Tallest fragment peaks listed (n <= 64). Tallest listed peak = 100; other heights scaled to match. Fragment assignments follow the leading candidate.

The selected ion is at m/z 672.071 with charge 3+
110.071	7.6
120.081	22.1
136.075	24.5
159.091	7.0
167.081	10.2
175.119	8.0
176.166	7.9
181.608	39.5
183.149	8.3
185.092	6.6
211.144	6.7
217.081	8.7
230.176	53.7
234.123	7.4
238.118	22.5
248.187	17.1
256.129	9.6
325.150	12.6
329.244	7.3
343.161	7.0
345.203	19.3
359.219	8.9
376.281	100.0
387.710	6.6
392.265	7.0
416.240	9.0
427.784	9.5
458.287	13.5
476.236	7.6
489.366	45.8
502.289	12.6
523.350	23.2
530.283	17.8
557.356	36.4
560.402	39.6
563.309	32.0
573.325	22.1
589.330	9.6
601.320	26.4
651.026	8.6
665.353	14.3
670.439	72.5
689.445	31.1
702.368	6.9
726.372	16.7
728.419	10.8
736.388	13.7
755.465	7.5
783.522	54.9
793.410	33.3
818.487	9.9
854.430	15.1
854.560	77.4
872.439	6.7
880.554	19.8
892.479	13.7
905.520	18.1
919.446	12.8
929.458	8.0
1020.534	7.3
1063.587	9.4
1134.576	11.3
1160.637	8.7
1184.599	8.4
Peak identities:
167.081 → internal PS-H2O
185.092 → internal PS
217.081 → internal SE
238.118 → internal APS-H2O
256.129 → internal APS
329.244 → b1
376.281 → y1
458.287 → b2
489.366 → y2
557.356 → b3
560.402 → y3
670.439 → b4
689.445 → y4
783.522 → b5
818.487 → y5
854.560 → b6
905.520 → y6
1063.587 → y8
1160.637 → y9
Proposed peptide: [TMT6plex]-VEVIIAPSASEEALK[TMT6plex]
Reliability: 99%
Not ruled out: none
Mods: a TMT 6/10/11-plex tag on the N-terminus and a TMT 6/10/11-plex tag on K15
Chemical formula: C85[13C]8H158N18[15N]2O28
Explained intensity: 47%
Bonds covered: 13 of 14
From protein: Bifunctional purine biosynthesis protein PurH (purH, Q8X611)
Location: 340-354
Neutral mass: 2013.191 Da

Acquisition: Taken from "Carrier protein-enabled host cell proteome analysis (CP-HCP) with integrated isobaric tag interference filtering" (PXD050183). The sample analysed here came from Escherichia coli. The study tests how a high-abundance recombinant protein (BSA) interferes with quantification of E. coli host cell proteins in TMT-multiplexed carrier-proteome experiments. It compares MS2 and MS3 (SPS with real-time search) acquisition methods and introduces an interference detection channel to flag co-isolation and co-fragmentation. Conditions of this sample: strain: DH5-alpha; material: cell lysate digest; medium: LB broth. The digesting enzyme was trypsin. How were the spectra acquired? On Orbitrap Fusion, using HCD.